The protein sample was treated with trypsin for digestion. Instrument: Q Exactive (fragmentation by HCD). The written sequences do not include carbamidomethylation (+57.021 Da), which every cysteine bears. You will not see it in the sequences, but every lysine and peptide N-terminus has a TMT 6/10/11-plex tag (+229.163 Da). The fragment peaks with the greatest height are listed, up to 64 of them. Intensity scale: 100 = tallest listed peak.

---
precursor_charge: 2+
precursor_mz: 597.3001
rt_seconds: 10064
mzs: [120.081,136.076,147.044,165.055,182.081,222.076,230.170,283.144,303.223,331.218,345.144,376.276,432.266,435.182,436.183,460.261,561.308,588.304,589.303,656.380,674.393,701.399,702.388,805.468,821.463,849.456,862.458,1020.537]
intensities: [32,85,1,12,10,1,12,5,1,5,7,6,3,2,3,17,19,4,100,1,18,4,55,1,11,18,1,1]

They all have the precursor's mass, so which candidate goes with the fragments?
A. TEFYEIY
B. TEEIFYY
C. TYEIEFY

B, peptide TEEIFYY.

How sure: high
Fragment ions: imm F at 120.081; imm Y at 136.076; y1 at 182.081; tag ion at 230.170; a1 at 303.223; b1 at 331.218; y2 at 345.144; a2 at 432.266; b2 at 460.261; a3 at 561.308; b3 at 589.303; a4 at 674.393; b4 at 702.388; a5 at 821.463; b5 at 849.456